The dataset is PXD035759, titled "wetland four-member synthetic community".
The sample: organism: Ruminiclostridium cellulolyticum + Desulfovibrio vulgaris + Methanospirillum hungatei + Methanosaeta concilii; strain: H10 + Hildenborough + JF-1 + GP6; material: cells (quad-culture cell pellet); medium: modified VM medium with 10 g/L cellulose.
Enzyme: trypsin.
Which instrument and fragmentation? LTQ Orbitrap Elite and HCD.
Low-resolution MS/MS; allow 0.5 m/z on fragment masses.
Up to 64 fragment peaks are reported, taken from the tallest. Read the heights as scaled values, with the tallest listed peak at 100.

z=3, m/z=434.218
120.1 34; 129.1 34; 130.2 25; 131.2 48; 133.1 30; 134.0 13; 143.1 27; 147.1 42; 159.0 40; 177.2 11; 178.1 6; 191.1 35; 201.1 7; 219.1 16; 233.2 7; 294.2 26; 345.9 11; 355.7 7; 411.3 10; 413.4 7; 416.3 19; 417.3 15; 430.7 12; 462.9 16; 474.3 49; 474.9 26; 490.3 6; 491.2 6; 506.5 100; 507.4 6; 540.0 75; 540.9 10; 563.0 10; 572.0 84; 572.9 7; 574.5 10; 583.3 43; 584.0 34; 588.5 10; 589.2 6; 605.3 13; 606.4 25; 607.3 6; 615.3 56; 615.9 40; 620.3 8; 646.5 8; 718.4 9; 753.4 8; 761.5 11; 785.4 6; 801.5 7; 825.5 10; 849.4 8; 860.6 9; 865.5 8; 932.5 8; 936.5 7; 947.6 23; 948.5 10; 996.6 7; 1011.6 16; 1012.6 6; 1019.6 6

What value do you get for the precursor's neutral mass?
1299.632 Da, the result of (m/z minus 1.00728) times 3.

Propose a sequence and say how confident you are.
ASMSVDRM[+15.9949]LFK
Probability correct: 99%

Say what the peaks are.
[(147.1, "y1"), (294.2, "y2"), (355.7, "y5++"), (825.5, "y6"), (413.4, "y6++"), (462.9, "y7++"), (1011.6, "y8"), (506.5, "y8++"), (572.0, "y9++"), (615.3, "y10++"), (159.0, "b2"), (129.1, "y1-H2O"), (563.0, "y9-H2O++"), (606.4, "y10-H2O++"), (131.2, "a2"), (120.1, "immonium F"), (1012.6, "y8 13C")]

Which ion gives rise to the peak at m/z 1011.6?
Assignment for m/z 1011.6: y8, i.e. the last 8 residues (SVDRMLFK), charge 1+.

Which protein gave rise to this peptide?
Kelch repeat protein (Ccel_0108, B8I4E2, Ruminiclostridium cellulolyticum), residues 177 to 187.

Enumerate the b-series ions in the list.
b2.